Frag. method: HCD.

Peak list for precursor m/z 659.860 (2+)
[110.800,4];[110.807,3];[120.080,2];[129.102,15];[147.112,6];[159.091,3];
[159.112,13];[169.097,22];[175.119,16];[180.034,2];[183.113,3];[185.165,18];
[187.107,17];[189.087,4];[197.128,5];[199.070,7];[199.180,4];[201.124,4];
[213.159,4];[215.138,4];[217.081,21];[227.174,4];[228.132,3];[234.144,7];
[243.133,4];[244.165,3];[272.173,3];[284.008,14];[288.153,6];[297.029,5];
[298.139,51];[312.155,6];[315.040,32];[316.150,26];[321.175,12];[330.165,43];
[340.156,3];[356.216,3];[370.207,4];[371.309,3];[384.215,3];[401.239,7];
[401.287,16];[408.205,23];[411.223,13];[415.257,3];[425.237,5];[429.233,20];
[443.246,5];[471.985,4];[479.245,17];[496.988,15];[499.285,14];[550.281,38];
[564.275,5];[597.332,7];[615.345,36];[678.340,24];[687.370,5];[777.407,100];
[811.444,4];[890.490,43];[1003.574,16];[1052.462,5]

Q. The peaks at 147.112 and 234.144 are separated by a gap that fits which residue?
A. The residue mass of serine (S) is 87.032, which matches the gap of 87.032.

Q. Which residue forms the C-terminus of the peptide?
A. Residue: lysine (K).

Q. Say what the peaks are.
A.
- y1-H2O, 129.102
- y1, 147.112
- a2, 159.112
- b2-H2O, 169.097
- int(IV-CO), 185.165
- b2, 187.107
- int(SE-CO), 189.087
- int(SE-H2O), 199.070
- int(LI-CO), 199.180
- int(IV), 213.159
- int(EL-CO), 215.138
- int(SE), 217.081
- int(LI), 227.174
- int(VQ), 228.132
- y2, 234.144
- int(EL), 243.133
- a3, 288.153
- b3-H2O, 298.139
- int(SEL-H2O), 312.155
- b3, 316.150
- y3, 321.175
- int(SEL), 330.165
- int(ELI), 356.216
- int(VQAA), 370.207
- a4, 401.239
- y4, 408.205
- b4-H2O, 411.223
- b4, 429.233
- int(SELI), 443.246
- y5, 479.245
- y6, 550.281
- y7, 678.340
- y8, 777.407
- y9, 890.490
- y10, 1003.574

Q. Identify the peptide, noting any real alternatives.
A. VSELIVQAASSSK, 99%

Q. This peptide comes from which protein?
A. Histone H1.1 (H1-1, Q02539), residues 43 to 55.

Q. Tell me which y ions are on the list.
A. y1, y2, y3, y4, y5, y6, y7, y8, y9 and y10.

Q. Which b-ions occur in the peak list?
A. b2, b3 and b4.

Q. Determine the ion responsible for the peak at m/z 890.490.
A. The peak at m/z 890.490 is the ion y9, which here means the last 9 residues (IVQAASSSK), charge 1+.